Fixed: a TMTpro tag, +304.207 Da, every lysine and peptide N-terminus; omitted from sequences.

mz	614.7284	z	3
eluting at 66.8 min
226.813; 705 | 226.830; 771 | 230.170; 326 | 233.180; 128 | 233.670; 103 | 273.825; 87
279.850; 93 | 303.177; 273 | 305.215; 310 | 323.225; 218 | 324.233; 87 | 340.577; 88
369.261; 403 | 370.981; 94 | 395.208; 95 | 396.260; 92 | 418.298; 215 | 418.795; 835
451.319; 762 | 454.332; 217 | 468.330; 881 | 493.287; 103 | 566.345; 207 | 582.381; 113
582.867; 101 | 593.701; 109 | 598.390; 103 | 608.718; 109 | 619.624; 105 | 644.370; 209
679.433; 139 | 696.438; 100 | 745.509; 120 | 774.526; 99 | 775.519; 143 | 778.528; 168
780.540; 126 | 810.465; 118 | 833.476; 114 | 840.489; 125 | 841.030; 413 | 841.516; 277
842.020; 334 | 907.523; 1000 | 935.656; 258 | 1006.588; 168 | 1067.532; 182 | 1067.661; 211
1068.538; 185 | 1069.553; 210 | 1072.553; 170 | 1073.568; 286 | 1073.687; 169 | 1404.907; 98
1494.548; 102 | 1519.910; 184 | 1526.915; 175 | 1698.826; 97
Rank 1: KVVPMLDK
Confidence: firm
Modified residues: only the fixed ones
Monoisotopic mass: 1841.1630 Da
Intensity explained: 41%
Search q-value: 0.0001
Precursor neutral mass: 1841.163 Da
Residues whose order the peaks leave open: none
Peak labels: y5 at 907.523, b3++ at 468.330, b2++ at 418.795, y1 at 451.319, b1++ at 369.261, whole tag at 305.215, y5+++ at 303.177, b3 at 935.656, y2 at 566.345, y6 at 1006.588, y3 at 679.433, y4 at 810.465, b5++ at 582.381, p-H2O+++ at 608.718, b7++ at 696.438

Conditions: Cleaved with trypsin. Instrument = Orbitrap Fusion Lumos.